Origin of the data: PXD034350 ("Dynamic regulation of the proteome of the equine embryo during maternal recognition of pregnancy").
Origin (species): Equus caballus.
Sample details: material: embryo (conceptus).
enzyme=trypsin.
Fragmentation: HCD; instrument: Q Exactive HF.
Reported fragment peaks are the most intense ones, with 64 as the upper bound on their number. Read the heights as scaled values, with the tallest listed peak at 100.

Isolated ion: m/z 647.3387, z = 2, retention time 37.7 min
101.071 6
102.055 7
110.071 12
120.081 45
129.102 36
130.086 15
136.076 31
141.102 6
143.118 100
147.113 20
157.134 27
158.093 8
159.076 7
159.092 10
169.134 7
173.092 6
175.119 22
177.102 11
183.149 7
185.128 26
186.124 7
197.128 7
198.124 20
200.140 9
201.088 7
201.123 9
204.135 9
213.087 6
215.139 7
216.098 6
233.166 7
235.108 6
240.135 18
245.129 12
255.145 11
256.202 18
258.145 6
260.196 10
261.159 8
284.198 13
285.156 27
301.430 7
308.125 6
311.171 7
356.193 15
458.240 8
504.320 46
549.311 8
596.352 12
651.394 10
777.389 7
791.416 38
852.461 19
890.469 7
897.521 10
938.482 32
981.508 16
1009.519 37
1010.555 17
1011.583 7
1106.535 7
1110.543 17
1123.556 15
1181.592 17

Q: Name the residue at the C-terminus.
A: Arginine (R)

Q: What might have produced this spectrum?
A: [Carbamidomethyl]-LNAFGNAFLNR
Conf.: good

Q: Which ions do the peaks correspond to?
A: Imm-F 120.081, a1 143.118, y1-17 158.093, y1 175.119, b2 285.156, b3 356.193, y4 549.311, y7 791.416, y8 938.482, y9 1009.519, y10-17 1106.535, y10 1123.556

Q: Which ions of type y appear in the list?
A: y1, y4, y7, y8, y9 and y10.

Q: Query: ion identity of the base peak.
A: That's a1 at m/z 143.118, in other words the first residue (L), charge 1+, minus CO.